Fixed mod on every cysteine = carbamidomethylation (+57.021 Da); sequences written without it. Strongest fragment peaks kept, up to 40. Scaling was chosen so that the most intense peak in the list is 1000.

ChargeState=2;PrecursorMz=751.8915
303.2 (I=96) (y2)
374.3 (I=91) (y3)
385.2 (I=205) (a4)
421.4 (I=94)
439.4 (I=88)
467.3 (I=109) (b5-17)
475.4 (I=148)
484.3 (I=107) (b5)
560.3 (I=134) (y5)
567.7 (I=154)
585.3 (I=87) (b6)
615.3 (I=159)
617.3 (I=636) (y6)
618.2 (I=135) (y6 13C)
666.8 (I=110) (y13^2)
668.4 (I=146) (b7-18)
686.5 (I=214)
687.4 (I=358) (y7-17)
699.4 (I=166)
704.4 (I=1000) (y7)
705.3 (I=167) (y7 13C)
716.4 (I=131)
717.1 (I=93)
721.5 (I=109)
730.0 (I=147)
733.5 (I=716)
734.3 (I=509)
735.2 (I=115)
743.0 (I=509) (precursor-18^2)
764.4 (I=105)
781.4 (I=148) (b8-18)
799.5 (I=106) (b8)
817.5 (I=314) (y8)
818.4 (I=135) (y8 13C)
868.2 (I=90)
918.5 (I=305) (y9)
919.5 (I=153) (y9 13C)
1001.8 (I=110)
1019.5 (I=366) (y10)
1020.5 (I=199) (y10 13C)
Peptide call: LGQNATTLSGGEAQR [very high]
PTMs: none; Elemental formula: C60H103N21O24; Precursor mass error: +13.3 ppm; Backbone bonds with an ion: 9 of 14; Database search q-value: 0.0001; Neutral mass: 1501.768 Da; Residues the ladder does not order: L1-G2, Q3-A5, G11-E12, Q14-R15

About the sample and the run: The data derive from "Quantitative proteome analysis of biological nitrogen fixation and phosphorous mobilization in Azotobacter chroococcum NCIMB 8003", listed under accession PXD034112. The sample: organism: Azotobacter chroococcum; strain: NCIMB 8003; material: cells. Digestion protease: trypsin. Note that the data were acquired on Orbitrap Fusion with CID fragmentation. Fragments were measured at unit resolution, so match them within 0.5 m/z.